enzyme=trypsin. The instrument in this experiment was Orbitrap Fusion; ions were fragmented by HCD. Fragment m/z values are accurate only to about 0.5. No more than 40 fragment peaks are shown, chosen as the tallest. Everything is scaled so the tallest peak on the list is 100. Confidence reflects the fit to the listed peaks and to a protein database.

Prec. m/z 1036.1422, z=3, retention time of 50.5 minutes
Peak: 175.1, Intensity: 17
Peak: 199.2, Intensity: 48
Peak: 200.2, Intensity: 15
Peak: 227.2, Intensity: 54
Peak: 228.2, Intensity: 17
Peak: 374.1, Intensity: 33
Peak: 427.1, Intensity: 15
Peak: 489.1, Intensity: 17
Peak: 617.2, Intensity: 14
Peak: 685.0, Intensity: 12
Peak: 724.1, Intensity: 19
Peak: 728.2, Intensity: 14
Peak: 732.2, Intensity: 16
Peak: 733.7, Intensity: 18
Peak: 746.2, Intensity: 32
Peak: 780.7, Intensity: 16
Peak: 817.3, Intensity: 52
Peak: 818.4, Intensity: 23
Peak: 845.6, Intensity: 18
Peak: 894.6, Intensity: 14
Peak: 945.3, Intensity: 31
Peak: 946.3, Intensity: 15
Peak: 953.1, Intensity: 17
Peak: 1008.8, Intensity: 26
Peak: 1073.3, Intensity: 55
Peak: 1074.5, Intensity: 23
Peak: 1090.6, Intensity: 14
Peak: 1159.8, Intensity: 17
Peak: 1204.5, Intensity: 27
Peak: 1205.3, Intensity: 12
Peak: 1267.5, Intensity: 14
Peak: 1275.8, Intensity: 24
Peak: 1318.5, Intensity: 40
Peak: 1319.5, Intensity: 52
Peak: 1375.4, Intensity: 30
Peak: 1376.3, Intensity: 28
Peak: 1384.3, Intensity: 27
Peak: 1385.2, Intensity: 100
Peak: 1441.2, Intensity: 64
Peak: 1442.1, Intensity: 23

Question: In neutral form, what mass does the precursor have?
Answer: A neutral mass of 3105.405 Da follows from (m/z − 1.00728) × 3.

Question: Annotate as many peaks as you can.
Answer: 175.1: y_1+ +R | 374.1: y_3+ +AQ | 489.1: y_4+ +D | 617.2: y_5+ +Q | 746.2: y_6+ +E | 817.3: y_7+ +A | 945.3: y_8+ +Q | 1073.3: y_9+ +Q | 1204.5: y_10+ +M | 1318.5: y_11+ +N | 1159.8: y_20++ | 1384.3: y_24++ | 227.2: b_2+ +LL | 427.1: b_4+ +IS | 724.1: b_13++ | 845.6: b_15++ +QN | 728.2: y_6-H2O+ | 199.2: a_2+ | 946.3: y_8+ isotope

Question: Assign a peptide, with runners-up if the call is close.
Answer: LLISMCQGNRDESQNVNMQQAEQDAQR
Estimated confidence: 99%